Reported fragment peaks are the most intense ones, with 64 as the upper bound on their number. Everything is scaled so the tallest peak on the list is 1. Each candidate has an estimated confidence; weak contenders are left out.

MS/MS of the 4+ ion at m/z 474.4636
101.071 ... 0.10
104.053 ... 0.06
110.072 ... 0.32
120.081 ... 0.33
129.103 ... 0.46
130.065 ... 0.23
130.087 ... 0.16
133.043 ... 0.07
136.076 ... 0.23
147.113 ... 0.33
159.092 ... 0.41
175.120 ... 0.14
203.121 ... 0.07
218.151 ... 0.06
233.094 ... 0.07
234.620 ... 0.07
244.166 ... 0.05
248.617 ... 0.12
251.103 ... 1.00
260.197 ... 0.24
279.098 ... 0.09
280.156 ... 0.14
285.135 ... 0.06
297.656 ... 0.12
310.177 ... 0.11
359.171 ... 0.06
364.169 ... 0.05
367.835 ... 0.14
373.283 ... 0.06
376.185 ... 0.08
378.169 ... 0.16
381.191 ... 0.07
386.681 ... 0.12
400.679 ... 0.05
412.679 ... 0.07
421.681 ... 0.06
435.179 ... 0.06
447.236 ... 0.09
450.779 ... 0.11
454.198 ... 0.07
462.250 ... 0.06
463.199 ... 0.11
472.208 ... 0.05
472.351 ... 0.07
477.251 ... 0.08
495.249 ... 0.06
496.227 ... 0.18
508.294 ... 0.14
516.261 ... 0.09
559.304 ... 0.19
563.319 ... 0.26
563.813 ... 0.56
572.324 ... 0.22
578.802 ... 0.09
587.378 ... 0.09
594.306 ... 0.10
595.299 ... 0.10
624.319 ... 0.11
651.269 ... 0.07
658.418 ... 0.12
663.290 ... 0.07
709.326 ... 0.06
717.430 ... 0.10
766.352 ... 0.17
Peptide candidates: {"SRN(+0.98)HVC(+57.02)STWGDFHYK": "95%"}
PTMs: deamidation on N3 and carbamidomethylation on C6
Chemical formula: C83H115N25O25S
Mass error: +1.9 ppm
Bonds covered: 12 of 14
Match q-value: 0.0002
Protein: Mucin-2 (Muc2, Q80Z19)
Observed mass: 1893.825 Da
Order not fixed by the main ion series: S1-N3
Peak assignments: immonium H 110.072; immonium F 120.081; y1-H2O 129.103; y1-NH3 130.087; immonium C(cam) 133.043; immonium Y 136.076; y1 147.113; immonium W 159.092; b4^2 248.617; y4^2 297.656; y2 310.177; b3 359.171; b6^2 378.169; b7-H2O^2 412.679; b7^2 421.681; y3 447.236; b8-H2O^2 463.199; b8^2 472.208; b4 496.227; y4 594.306; b5 595.299; b11^2 651.269; y5 709.326; y6 766.352

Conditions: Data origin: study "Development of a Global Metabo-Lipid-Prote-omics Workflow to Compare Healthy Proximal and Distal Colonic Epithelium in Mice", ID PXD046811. This one is from Mus musculus. Conditions of this sample: genotype: wild type; health: healthy. Enzyme: trypsin. Mass spectrometer: Q Exactive HF-X. Fragmentation method: HCD.